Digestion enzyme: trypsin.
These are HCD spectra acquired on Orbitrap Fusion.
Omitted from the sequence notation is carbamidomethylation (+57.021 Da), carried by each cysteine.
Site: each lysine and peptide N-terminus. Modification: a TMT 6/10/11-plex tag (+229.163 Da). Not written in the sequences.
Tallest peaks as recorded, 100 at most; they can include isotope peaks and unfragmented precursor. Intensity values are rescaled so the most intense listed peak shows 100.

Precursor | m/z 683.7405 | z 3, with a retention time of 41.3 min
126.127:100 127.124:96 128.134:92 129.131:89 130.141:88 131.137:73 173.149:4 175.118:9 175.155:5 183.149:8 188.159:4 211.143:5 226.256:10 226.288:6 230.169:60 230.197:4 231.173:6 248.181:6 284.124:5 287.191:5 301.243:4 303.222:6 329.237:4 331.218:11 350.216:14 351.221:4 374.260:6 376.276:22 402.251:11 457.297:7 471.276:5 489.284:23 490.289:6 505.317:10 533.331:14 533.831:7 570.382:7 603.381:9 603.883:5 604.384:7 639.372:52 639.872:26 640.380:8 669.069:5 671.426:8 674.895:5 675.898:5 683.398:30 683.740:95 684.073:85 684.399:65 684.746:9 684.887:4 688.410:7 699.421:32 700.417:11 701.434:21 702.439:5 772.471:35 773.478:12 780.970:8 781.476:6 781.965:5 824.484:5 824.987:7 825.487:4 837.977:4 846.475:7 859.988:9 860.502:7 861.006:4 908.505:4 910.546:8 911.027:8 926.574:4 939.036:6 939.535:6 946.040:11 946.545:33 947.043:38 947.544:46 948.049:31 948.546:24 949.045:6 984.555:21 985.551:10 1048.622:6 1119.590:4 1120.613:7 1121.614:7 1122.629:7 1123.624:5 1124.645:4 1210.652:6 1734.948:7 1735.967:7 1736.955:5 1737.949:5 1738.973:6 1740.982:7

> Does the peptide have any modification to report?
No modification to report.

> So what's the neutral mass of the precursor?
That works out to 2048.200 Da: (m/z − 1.00728) × 3.

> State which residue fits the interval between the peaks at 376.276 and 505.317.
With a residue mass of 129.043, glutamate (E) matches the gap of 129.041.

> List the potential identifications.
TASPLPLRPDAPVEK - 0.99

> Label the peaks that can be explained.
y1 at 376.276, y2 at 505.317, y4 at 701.434, y5 at 772.471, y7 at 984.555, y10^2 at 675.898, y12^2 at 780.970, y13^2 at 824.484, y14^2 at 859.988, b1 at 331.218, b2 at 402.251, b3 at 489.284, b5 at 699.421, b8^2 at 533.331, b10^2 at 639.372, b11^2 at 674.895, y8-H2O at 1122.629, b3-H2O at 471.276, b8-NH3 at 1048.622, a1 at 303.222, a2 at 374.260, a5 at 671.426, p^3 at 683.740, internal-PL-CO at 183.149, internal-PL at 211.143, internal-PDA at 284.124, whole tag at 230.169, reporter ion at 126.127, reporter ion at 127.124, reporter ion at 128.134, reporter ion at 129.131, reporter ion at 130.141, reporter ion at 131.137, whole tag+i at 231.173, b3+i at 490.289, b8^2+i at 533.831, b10^2+i at 639.872, b10^2+2i at 640.380, p^3+i at 684.073, y4+i at 702.439, y5+i at 773.478, y12^2+i at 781.476, y13^2+i at 824.987, y13^2+2i at 825.487, y7+i at 985.551, y8-H2O+i at 1123.624

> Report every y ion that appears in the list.
y1, y2, y4, y5, y7, y10, y12, y13 and y14.

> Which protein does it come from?
Chromodomain-helicase-DNA-binding protein 8 (CHD8, Q9HCK8), residues 1993 to 2007.

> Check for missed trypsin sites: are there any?
Missed sites: 0.

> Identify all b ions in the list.
b1, b2, b3, b5, b8, b10 and b11.